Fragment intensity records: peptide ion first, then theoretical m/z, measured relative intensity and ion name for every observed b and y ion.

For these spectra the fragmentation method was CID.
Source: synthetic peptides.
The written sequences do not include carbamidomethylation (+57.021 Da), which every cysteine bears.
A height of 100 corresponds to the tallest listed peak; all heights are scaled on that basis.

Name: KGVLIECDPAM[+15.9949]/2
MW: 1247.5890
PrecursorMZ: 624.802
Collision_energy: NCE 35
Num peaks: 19
237.090 6 y2+
285.192 3 b3+
334.143 43 y3+
398.276 14 b4+
449.170 15 y4+
458.234 1 b8++
506.760 4 b9++
511.360 100 b5+
542.279 9 b10++
609.201 20 y5+
640.403 18 b6+
738.243 66 y6+
800.433 15 b7+
851.327 17 y7+
915.460 59 b8+
964.411 7 y8+
1012.513 6 b9+
1083.550 76 b10+
1120.501 2 y10+

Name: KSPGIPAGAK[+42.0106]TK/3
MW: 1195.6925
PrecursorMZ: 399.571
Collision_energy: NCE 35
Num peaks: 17
248.160 1 y2+
273.666 4 y5++
290.676 12 b6++
326.195 15 b7++
354.706 4 b8++
357.711 100 y7++
370.208 3 b4+
390.224 4 b9++
418.266 2 y3+
475.277 2 b10++
483.293 41 b5+
489.303 2 y4+
525.801 1 b11++
546.325 13 y5+
617.362 5 y6+
651.382 2 b7+
714.414 3 y7+

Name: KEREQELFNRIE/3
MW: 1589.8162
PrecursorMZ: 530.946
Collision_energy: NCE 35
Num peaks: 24
258.145 2 b2+
261.145 3 y2+
272.148 3 b4++
336.177 4 b5++
339.682 10 y5++
396.224 4 y6++
400.698 17 b6++
414.246 2 b3+
417.246 7 y3+
457.241 43 b7++
531.289 3 y4+
543.289 5 b4+
587.796 2 b9++
665.847 11 b10++
667.347 26 y10++
671.347 4 b5+
678.357 95 y5+
722.389 27 b11++
731.868 100 y11++
791.441 24 y6+
800.390 5 b6+
913.474 5 b7+
920.484 4 y7+
1048.542 1 y8+

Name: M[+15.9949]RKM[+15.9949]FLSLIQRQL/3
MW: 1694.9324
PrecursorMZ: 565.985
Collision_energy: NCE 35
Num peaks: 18
329.206 1 y5++
416.262 5 y3+
420.217 11 b6++
432.239 3 b3+
463.733 4 b7++
520.275 10 b8++
544.320 100 y4+
576.817 2 b9++
579.274 1 b4+
640.846 3 b10++
657.404 18 y5+
718.897 4 b11++
726.343 1 b5+
770.488 7 y6+
782.926 4 b12++
839.427 4 b6+
857.520 17 y7+
926.459 3 b7+

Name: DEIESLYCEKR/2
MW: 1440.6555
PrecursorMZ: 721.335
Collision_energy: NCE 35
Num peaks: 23
245.077 22 b2+
303.214 24 y2+
358.161 15 b3+
432.257 8 y3+
434.721 2 y6++
478.237 14 y7++
487.203 10 b4+
542.758 20 y8++
574.235 10 b5+
592.287 41 y4+
599.300 84 y9++
634.279 2 b10++
663.822 52 y10++
687.320 7 b6+
755.350 85 y5+
850.383 7 b7+
868.435 35 y6+
955.467 100 y7+
1010.414 3 b8+
1084.509 60 y8+
1139.456 10 b9+
1197.593 10 y9+
1267.551 2 b10+

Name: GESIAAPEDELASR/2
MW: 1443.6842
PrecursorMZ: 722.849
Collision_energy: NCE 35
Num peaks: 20
274.103 1 b3+
333.188 2 y3+
387.187 2 b4+
446.272 1 y4+
458.225 5 b5+
494.241 3 y9++
529.262 16 b6+
529.759 3 y10++
575.315 2 y5+
586.301 4 y11++
629.817 6 y12++
690.342 3 y6+
694.339 3 y13++
870.384 1 b9+
916.437 100 y8+
987.474 37 y9+
1058.511 23 y10+
1112.511 1 b11+
1183.548 2 b12+
1270.580 1 b13+

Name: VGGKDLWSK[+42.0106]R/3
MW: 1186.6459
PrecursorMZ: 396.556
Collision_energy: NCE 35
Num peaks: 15
157.097 3 b2+
216.632 3 y3++
309.672 4 y4++
345.224 4 y2+
366.214 1 y5++
378.706 25 b7++
422.222 2 b8++
432.257 31 y3+
487.775 1 y7++
507.274 1 b9++
516.285 26 y8++
544.796 100 y9++
570.325 4 b6+
618.336 2 y4+
756.404 2 b7+

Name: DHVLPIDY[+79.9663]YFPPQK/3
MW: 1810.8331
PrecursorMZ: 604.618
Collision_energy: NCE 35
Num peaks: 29
235.142 2 y4++
308.676 2 y5++
338.195 2 b6++
352.162 1 b3+
372.224 5 y3+
390.208 5 y6++
395.708 1 b7++
465.246 6 b4+
469.277 100 y4+
511.723 4 y7++
517.223 17 b8++
562.298 3 b5+
569.236 19 y8++
598.755 5 b9++
616.345 23 y5+
625.778 1 y9++
672.289 84 b10++
674.305 6 y10++
675.382 8 b6+
720.815 8 b11++
779.409 4 y6+
780.381 3 y12++
790.409 4 b7+
833.371 24 b13++
1022.438 1 y7+
1033.439 14 b8+
1137.465 2 y8+
1196.502 18 b9+
1343.571 3 b10+

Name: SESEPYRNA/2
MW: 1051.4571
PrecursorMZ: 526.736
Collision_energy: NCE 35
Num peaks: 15
204.098 3 y2+
217.082 30 b2+
304.114 8 b3+
310.661 11 y5++
360.199 6 y3+
418.698 11 y7++
425.190 3 b7++
433.157 35 b4+
482.212 48 b8++
483.220 17 y8++
620.315 100 y5+
693.273 3 b6+
749.358 13 y6+
836.390 51 y7+
849.374 10 b7+

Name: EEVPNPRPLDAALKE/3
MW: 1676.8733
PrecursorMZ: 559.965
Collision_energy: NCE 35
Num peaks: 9
259.092 1 b2+
358.161 1 b3+
428.742 5 y8++
506.793 1 y9++
531.314 3 y5+
612.341 5 y11++
660.867 100 y12++
710.401 3 y13++
856.477 4 y8+

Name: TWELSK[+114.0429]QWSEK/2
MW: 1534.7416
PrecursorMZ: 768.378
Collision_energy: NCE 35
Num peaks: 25
276.155 6 y2+
288.134 49 b2+
363.187 36 y3+
417.177 47 b3+
460.235 2 y6++
503.751 3 y7++
530.261 16 b4+
549.267 45 y4+
560.293 4 y8++
587.288 4 b8++
617.293 9 b5+
624.815 43 y9++
630.804 2 b9++
677.325 51 y5+
695.325 7 b10++
717.854 15 y10++
859.431 19 b6+
919.463 43 y6+
987.489 23 b7+
1006.495 100 y7+
1119.579 81 y8+
1173.569 33 b8+
1248.622 71 y9+
1260.601 11 b9+
1389.643 16 b10+

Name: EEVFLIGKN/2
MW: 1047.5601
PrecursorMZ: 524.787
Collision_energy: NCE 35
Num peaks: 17
259.092 5 b2+
261.156 4 y2+
318.177 100 y3+
346.211 1 y6++
358.161 4 b3+
395.745 4 y7++
431.261 47 y4+
458.761 8 b8++
460.266 3 y8++
505.229 5 b4+
544.345 22 y5+
618.313 7 b5+
691.414 22 y6+
731.397 17 b6+
788.419 2 b7+
790.482 11 y7+
916.514 17 b8+

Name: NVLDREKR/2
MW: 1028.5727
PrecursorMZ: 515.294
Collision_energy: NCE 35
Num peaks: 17
175.119 36 y1+
214.119 5 b2+
294.682 50 y4++
303.214 89 y2+
327.203 2 b3+
352.196 2 y5++
408.738 2 y6++
428.238 2 b7++
432.257 4 y3+
442.230 6 b4+
458.272 3 y7++
588.358 13 y4+
598.331 5 b5+
703.385 1 y5+
727.373 100 b6+
816.469 3 y6+
855.468 60 b7+